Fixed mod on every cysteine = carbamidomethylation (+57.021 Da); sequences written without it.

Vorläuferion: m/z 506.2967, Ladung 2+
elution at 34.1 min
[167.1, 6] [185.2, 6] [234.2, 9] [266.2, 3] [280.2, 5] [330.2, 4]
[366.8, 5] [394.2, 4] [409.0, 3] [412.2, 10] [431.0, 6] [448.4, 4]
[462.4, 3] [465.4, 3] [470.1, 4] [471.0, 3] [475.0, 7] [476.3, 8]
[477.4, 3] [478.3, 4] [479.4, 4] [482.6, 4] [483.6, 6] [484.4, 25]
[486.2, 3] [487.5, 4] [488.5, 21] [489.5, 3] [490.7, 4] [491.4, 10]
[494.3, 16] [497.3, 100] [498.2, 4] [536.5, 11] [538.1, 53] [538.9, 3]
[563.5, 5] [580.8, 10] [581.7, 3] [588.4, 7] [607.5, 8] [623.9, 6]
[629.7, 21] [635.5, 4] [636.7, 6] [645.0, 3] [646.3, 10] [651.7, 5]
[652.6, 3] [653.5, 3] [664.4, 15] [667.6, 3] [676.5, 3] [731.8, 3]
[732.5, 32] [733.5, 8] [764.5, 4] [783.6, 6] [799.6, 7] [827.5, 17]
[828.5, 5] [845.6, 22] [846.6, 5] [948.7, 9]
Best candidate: R(+10.01)LPVSTYR(+10.01) (0.99)
Modifications: a heavy SILAC label on R1 and a heavy SILAC label on R8
Precursor error: +1.2 ppm
Intensity explained: 40%
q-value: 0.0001
Neutral mass: 1010.579 Da
Residues whose order the peaks leave open: P3-V4
Peak identities:
[167.1, 6](?) [185.2, 6](y1) [234.2, 9](?) [266.2, 3](?) [280.2, 5](b2) [330.2, 4](?)
[366.8, 5](?) [394.2, 4](?) [409.0, 3](?) [412.2, 10](?) [431.0, 6](?) [448.4, 4](a4)
[462.4, 3](?) [465.4, 3](?) [470.1, 4](?) [471.0, 3](?) [475.0, 7](?) [476.3, 8](b4)
[477.4, 3](b4 iso1) [478.3, 4](?) [479.4, 4](?) [482.6, 4](?) [483.6, 6](?) [484.4, 25](?)
[486.2, 3](?) [487.5, 4](?) [488.5, 21](?) [489.5, 3](?) [490.7, 4](?) [491.4, 10](?)
[494.3, 16](?) [497.3, 100](parent-18^2) [498.2, 4](?) [536.5, 11](y4) [538.1, 53](?) [538.9, 3](?)
[563.5, 5](b5) [580.8, 10](?) [581.7, 3](?) [588.4, 7](?) [607.5, 8](?) [623.9, 6](?)
[629.7, 21](?) [635.5, 4](?) [636.7, 6](?) [645.0, 3](?) [646.3, 10](?) [651.7, 5](?)
[652.6, 3](?) [653.5, 3](?) [664.4, 15](b6) [667.6, 3](?) [676.5, 3](?) [731.8, 3](?)
[732.5, 32](y6) [733.5, 8](y6 iso1) [764.5, 4](?) [783.6, 6](?) [799.6, 7](?) [827.5, 17](b7)
[828.5, 5](?) [845.6, 22](y7) [846.6, 5](y7 iso1) [948.7, 9](?)

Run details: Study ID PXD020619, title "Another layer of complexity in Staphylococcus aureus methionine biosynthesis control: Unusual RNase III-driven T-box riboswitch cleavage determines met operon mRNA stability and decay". The material is from Staphylococcus aureus subsp. aureus str. Newman. Protease: trypsin. Acquired with CID fragmentation. MS2 resolution: low (0.5 m/z tolerance).